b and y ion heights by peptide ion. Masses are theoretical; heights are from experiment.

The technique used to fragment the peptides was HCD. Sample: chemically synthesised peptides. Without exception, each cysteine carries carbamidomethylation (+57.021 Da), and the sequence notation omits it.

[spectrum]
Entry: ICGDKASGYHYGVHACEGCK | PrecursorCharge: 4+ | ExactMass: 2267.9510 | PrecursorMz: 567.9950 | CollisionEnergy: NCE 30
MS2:
pico 147.113 intens. 9 [y1]
pico 274.122 intens. 11 [b2]
pico 364.165 intens. 6 [y3]
pico 394.167 intens. 3 [y10^3+]
pico 431.171 intens. 8 [y7^2+]
pico 439.854 intens. 8 [y11^3+]
pico 494.208 intens. 4 [y12^3+]
pico 509.216 intens. 5 [y9^2+]
pico 515.902 intens. 8 [b14^3+]
pico 542.226 intens. 3 [y14^3+]
pico 545.243 intens. 7 [b10^2+]
pico 590.747 intens. 20 [y10^2+]
pico 608.603 intens. 9 [y16^3+]
pico 653.238 intens. 6 [y5]
pico 655.285 intens. 4 [b12^2+]
pico 659.277 intens. 15 [y11^2+]
pico 665.953 intens. 71 [y18^3+]
pico 704.819 intens. 6 [b13^2+]
pico 719.296 intens. 100 [y19^3+]
pico 724.275 intens. 8 [y6]
pico 773.349 intens. 5 [b14^2+]
pico 812.835 intens. 13 [y14^2+]
pico 848.354 intens. 13 [y15^2+]
pico 861.334 intens. 6 [y7]
pico 952.419 intens. 5 [b9]
pico 1017.424 intens. 6 [y9]

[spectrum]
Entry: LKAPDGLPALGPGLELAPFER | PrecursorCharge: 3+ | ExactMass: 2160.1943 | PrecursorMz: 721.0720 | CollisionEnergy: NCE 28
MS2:
pico 175.119 intens. 5 [y1]
pico 226.119 intens. 1 [y3^2+]
pico 242.186 intens. 11 [b2]
pico 274.645 intens. 17 [y4^2+]
pico 304.162 intens. 1 [y2]
pico 310.164 intens. 2 [y5^2+]
pico 313.223 intens. 6 [b3]
pico 348.208 intens. 1 [b7^2+]
pico 366.706 intens. 1 [y6^2+]
pico 396.734 intens. 5 [b8^2+]
pico 410.276 intens. 2 [b4]
pico 432.253 intens. 8 [b9^2+]
pico 451.230 intens. 3 [y3]
pico 487.769 intens. 1 [y8^2+]
pico 488.795 intens. 4 [b10^2+]
pico 517.306 intens. 9 [b11^2+]
pico 525.303 intens. 2 [b5]
pico 548.283 intens. 89 [y4]
pico 564.806 intens. 100 [y10^2+]
pico 582.325 intens. 15 [b6]
pico 593.317 intens. 40 [y11^2+]
pico 594.343 intens. 21 [b13^2+]
pico 619.320 intens. 76 [y5]
pico 649.859 intens. 7 [y12^2+]
pico 650.885 intens. 15 [b14^2+]
pico 695.409 intens. 35 [b7]
pico 715.406 intens. 38 [b15^2+]
pico 732.404 intens. 69 [y6]
pico 733.904 intens. 33 [y14^2+]
pico 771.948 intens. 8 [b16^2+]
pico 790.446 intens. 1 [y15^2+]
pico 807.467 intens. 5 [b17^2+]
pico 861.446 intens. 60 [y7]
pico 863.499 intens. 23 [b9]
pico 924.996 intens. 3 [y18^2+]
pico 960.515 intens. 4 [y19^2+]
pico 974.531 intens. 11 [y8]
pico 976.583 intens. 26 [b10]
pico 1031.552 intens. 14 [y9]
pico 1033.604 intens. 33 [b11]
pico 1128.605 intens. 20 [y10]
pico 1185.626 intens. 17 [y11]
pico 1187.678 intens. 8 [b13]
pico 1298.710 intens. 2 [y12]
pico 1300.762 intens. 2 [b14]
pico 1429.805 intens. 2 [b15]
pico 1466.800 intens. 1 [y14]
pico 1613.926 intens. 1 [b17]

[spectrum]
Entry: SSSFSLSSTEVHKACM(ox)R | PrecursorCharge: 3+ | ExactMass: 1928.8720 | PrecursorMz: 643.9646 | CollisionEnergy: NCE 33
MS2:
pico 175.071 intens. 25 [b2]
pico 175.119 intens. 7 [y1]
pico 262.103 intens. 6 [b3]
pico 409.172 intens. 2 [b4]
pico 409.692 intens. 11 [y6^2+]
pico 459.226 intens. 10 [y7^2+]
pico 482.185 intens. 8 [y3]
pico 496.204 intens. 2 [b5]
pico 523.747 intens. 5 [y8^2+]
pico 553.222 intens. 26 [y4]
pico 574.271 intens. 12 [y9^2+]
pico 609.288 intens. 2 [b6]
pico 617.787 intens. 29 [y10^2+]
pico 661.303 intens. 91 [y11^2+]
pico 681.317 intens. 21 [y5]
pico 717.845 intens. 46 [y12^2+]
pico 761.361 intens. 100 [y13^2+]
pico 818.376 intens. 29 [y6]
pico 834.895 intens. 30 [y14^2+]
pico 878.411 intens. 29 [y15^2+]
pico 917.444 intens. 10 [y7]
pico 1046.487 intens. 6 [y8]
pico 1147.535 intens. 2 [y9]
pico 1321.599 intens. 2 [y11]

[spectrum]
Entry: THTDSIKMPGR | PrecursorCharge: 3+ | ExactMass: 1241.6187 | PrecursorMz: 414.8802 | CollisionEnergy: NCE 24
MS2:
pico 165.100 intens. 9 [y3^2+]
pico 175.119 intens. 8 [y1]
pico 230.620 intens. 8 [y4^2+]
pico 232.140 intens. 3 [y2]
pico 239.114 intens. 37 [b2]
pico 294.668 intens. 15 [y5^2+]
pico 329.193 intens. 100 [y3]
pico 340.162 intens. 3 [b3]
pico 351.210 intens. 1 [y6^2+]
pico 392.203 intens. 1 [b7^2+]
pico 394.726 intens. 20 [y7^2+]
pico 452.239 intens. 5 [y8^2+]
pico 455.188 intens. 11 [b4]
pico 457.724 intens. 9 [b8^2+]
pico 460.234 intens. 64 [y4]
pico 502.763 intens. 80 [y9^2+]
pico 542.221 intens. 20 [b5]
pico 571.293 intens. 12 [y10^2+]
pico 588.329 intens. 29 [y5]
pico 655.305 intens. 18 [b6]
pico 701.413 intens. 1 [y6]
pico 783.400 intens. 8 [b7]
pico 788.445 intens. 1 [y7]

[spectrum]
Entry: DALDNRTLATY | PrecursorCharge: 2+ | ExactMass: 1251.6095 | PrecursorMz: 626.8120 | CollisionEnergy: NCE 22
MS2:
pico 182.081 intens. 47 [y1]
pico 187.071 intens. 18 [b2]
pico 283.129 intens. 91 [y2]
pico 300.155 intens. 11 [b3]
pico 343.167 intens. 1 [b6^2+]
pico 354.166 intens. 15 [y3]
pico 393.691 intens. 3 [b7^2+]
pico 415.182 intens. 5 [b4]
pico 450.233 intens. 8 [b8^2+]
pico 467.250 intens. 2 [y4]
pico 477.238 intens. 3 [y8^2+]
pico 485.751 intens. 22 [b9^2+]
pico 529.225 intens. 1 [b5]
pico 533.780 intens. 12 [y9^2+]
pico 536.275 intens. 41 [b10^2+]
pico 568.298 intens. 2 [y5]
pico 569.299 intens. 1 [y10^2+]
pico 685.326 intens. 7 [b6]
pico 724.399 intens. 3 [y6]
pico 786.374 intens. 11 [b7]
pico 838.442 intens. 12 [y7]
pico 899.458 intens. 48 [b8]
pico 953.469 intens. 41 [y8]
pico 970.495 intens. 100 [b9]
pico 1066.553 intens. 12 [y9]
pico 1071.543 intens. 36 [b10]

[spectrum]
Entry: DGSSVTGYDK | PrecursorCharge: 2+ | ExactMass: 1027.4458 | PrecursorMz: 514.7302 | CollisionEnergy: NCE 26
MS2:
pico 147.113 intens. 7 [y1]
pico 173.056 intens. 25 [b2]
pico 260.088 intens. 18 [b3]
pico 262.140 intens. 15 [y2]
pico 341.674 intens. 1 [y6^2+]
pico 347.120 intens. 6 [b4]
pico 385.190 intens. 2 [y7^2+]
pico 425.203 intens. 6 [y3]
pico 428.706 intens. 8 [y8^2+]
pico 446.188 intens. 5 [b5]
pico 482.225 intens. 31 [y4]
pico 547.236 intens. 2 [b6]
pico 583.272 intens. 100 [y5]
pico 682.341 intens. 46 [y6]
pico 769.373 intens. 48 [y7]
pico 856.405 intens. 30 [y8]
pico 913.426 intens. 7 [y9]

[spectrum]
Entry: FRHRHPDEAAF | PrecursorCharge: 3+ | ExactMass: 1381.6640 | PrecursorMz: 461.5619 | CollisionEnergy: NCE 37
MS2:
pico 166.086 intens. 60 [y1]
pico 237.123 intens. 5 [y2]
pico 299.172 intens. 2 [b4^2+]
pico 304.177 intens. 5 [b2]
pico 367.702 intens. 8 [b5^2+]
pico 416.228 intens. 2 [b6^2+]
pico 473.741 intens. 100 [b7^2+]
pico 538.263 intens. 81 [b8^2+]
pico 573.781 intens. 33 [b9^2+]
pico 597.337 intens. 7 [b4]
pico 609.300 intens. 7 [b10^2+]

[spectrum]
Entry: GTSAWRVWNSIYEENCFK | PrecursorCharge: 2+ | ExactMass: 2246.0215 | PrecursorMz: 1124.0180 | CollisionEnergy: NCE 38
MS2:
pico 147.113 intens. 61 [y1]
pico 159.076 intens. 7 [b2]
pico 294.181 intens. 79 [y2]
pico 454.212 intens. 100 [y3]
pico 568.255 intens. 59 [y4]
pico 659.326 intens. 53 [b6]
pico 697.297 intens. 39 [y5]
pico 758.394 intens. 15 [b7]
pico 826.340 intens. 16 [y6]
pico 944.474 intens. 47 [b8]
pico 989.403 intens. 18 [y7]
pico 1058.517 intens. 43 [b9]
pico 1145.549 intens. 65 [b10]
pico 1258.633 intens. 85 [b11]
pico 1421.696 intens. 29 [b12]
pico 1550.739 intens. 30 [b13]

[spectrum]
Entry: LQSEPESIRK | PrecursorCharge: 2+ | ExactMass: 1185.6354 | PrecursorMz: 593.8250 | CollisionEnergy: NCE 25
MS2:
pico 147.113 intens. 9 [y1]
pico 242.150 intens. 55 [b2]
pico 329.182 intens. 8 [b3]
pico 365.216 intens. 4 [y6^2+]
pico 458.225 intens. 11 [b4]
pico 473.254 intens. 10 [y8^2+]
pico 503.330 intens. 4 [y4]
pico 537.283 intens. 24 [y9^2+]
pico 632.373 intens. 3 [y5]
pico 729.425 intens. 57 [y6]
pico 858.468 intens. 13 [y7]
pico 945.500 intens. 100 [y8]

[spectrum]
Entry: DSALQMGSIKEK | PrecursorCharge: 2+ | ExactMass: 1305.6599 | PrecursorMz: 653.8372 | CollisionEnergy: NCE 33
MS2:
pico 147.113 intens. 16 [y1]
pico 203.066 intens. 18 [b2]
pico 274.103 intens. 92 [b3]
pico 276.155 intens. 14 [y2]
pico 387.187 intens. 33 [b4]
pico 404.250 intens. 27 [y3]
pico 460.747 intens. 6 [y8^2+]
pico 515.246 intens. 9 [b5]
pico 517.289 intens. 16 [y9^2+]
pico 552.808 intens. 14 [y10^2+]
pico 596.324 intens. 9 [y11^2+]
pico 604.366 intens. 10 [y5]
pico 661.388 intens. 71 [y6]
pico 703.308 intens. 2 [b7]
pico 792.428 intens. 100 [y7]
pico 920.487 intens. 61 [y8]
pico 1033.571 intens. 32 [y9]
pico 1104.608 intens. 9 [y10]
pico 1160.562 intens. 7 [b11]

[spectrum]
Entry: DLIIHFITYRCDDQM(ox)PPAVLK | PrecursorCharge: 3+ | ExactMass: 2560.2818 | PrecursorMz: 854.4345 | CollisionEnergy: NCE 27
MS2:
pico 147.113 intens. 48 [y1]
pico 229.118 intens. 70 [b2]
pico 260.197 intens. 36 [y2]
pico 342.202 intens. 83 [b3]
pico 592.345 intens. 39 [b5]
pico 624.408 intens. 18 [y6]
pico 739.414 intens. 27 [b6]
pico 899.502 intens. 16 [y8]
pico 911.945 intens. 36 [y15^2+]
pico 969.448 intens. 29 [b15^2+]
pico 985.479 intens. 64 [y16^2+]
pico 1014.529 intens. 17 [y9]
pico 1054.009 intens. 100 [y17^2+]
pico 1110.551 intens. 37 [y18^2+]

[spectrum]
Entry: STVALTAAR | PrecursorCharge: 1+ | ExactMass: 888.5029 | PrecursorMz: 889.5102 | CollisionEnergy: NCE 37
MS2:
pico 175.119 intens. 100 [y1]
pico 189.087 intens. 18 [b2]
pico 246.156 intens. 17 [y2]
pico 288.155 intens. 65 [b3]
pico 317.193 intens. 19 [y3]
pico 359.193 intens. 98 [b4]
pico 418.241 intens. 14 [y4]
pico 472.277 intens. 12 [b5]

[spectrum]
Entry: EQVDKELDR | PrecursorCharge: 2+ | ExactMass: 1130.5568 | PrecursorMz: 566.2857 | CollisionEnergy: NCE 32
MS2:
pico 175.119 intens. 53 [y1]
pico 258.108 intens. 54 [b2]
pico 290.146 intens. 12 [y2]
pico 330.687 intens. 14 [y5^2+]
pico 357.177 intens. 4 [b3]
pico 388.201 intens. 15 [y6^2+]
pico 403.230 intens. 33 [y3]
pico 437.735 intens. 28 [y7^2+]
pico 501.764 intens. 14 [y8^2+]
pico 532.273 intens. 54 [y4]
pico 600.299 intens. 1 [b5]
pico 660.367 intens. 63 [y5]
pico 729.341 intens. 3 [b6]
pico 775.394 intens. 100 [y6]
pico 842.425 intens. 1 [b7]
pico 874.463 intens. 94 [y7]
pico 957.452 intens. 6 [b8]
pico 1002.521 intens. 1 [y8]